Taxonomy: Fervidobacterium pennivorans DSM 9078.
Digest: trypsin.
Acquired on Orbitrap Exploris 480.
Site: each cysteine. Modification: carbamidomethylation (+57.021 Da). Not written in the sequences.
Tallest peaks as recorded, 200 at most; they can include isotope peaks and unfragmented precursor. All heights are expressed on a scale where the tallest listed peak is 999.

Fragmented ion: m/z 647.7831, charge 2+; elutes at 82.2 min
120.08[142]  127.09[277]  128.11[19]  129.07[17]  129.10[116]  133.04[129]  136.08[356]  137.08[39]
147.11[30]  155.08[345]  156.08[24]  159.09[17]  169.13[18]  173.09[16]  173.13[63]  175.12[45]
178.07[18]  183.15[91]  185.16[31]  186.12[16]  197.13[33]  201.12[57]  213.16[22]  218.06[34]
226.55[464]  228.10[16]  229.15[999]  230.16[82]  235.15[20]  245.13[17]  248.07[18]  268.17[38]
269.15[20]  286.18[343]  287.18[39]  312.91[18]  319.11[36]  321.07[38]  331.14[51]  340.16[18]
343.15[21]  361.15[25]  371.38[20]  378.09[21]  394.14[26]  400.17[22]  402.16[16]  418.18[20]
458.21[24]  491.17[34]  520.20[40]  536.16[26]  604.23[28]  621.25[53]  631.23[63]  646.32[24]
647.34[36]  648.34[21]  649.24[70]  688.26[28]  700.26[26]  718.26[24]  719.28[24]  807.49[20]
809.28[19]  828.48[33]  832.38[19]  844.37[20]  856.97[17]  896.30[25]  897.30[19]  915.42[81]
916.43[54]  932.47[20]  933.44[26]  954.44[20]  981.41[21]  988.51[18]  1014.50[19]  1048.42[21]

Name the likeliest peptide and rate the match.
1. TGCCGLCSLGPL, high, 99%

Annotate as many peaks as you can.
229.15 is y2, 286.18 is y3, 319.11 is b3, 536.16 is b5, 809.28 is b7, 896.30 is b8, 631.23 is b6-H2O, 1048.42 is b10-H2O, 331.14 is internal CGL, 361.15 is internal LCS, 378.09 is internal GCC, 491.17 is internal CCGL, 133.04 is imm. C(cam), 230.16 is y2 iso1, 287.18 is y3 iso1, 897.30 is b8 iso1

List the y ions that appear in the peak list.
y2 and y3.